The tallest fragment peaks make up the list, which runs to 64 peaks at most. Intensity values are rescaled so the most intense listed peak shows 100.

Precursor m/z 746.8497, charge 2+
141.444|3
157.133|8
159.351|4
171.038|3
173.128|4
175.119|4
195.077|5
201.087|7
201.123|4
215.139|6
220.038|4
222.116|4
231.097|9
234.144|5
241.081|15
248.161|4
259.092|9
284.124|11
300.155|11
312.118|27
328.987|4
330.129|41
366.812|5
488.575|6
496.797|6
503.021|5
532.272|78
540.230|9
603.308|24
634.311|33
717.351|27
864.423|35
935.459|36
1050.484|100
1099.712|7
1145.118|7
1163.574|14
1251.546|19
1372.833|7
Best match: EEAIDAFNAPNSSK, probability 99%
Modified residues: none | Elemental formula: C63H97N17O25 | Theoretical neutral mass: 1491.6842 Da | Precursor mass error: +0.5 ppm | Intensity explained: 73% | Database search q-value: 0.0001 | Order not fixed by the main ion series: P10-S12, S13-K14
Peak assignments: 234.144 [y2], 532.272 [y5], 603.308 [y6], 717.351 [y7], 864.423 [y8], 935.459 [y9], 1050.484 [y10], 1163.574 [y11], 259.092 [b2], 330.129 [b3], 241.081 [b2-18], 312.118 [b3-18], 540.230 [b5-18], 231.097 [a2], 201.087 [EA internal], 300.155 [AID internal]

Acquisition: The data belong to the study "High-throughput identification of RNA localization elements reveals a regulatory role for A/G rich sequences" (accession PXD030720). Sample organism: Mus musculus. Recorded for this sample: material: RNA pull-down eluate from differentiated neuronal cell lysate; extract: desthiobiotinylated RNA affinity purification. Peptides were produced with trypsin as the protease. Instrument: Q Exactive HF. These are deconvoluted peaks, so an ion of higher charge, the precursor included, can appear at its 1+ m/z.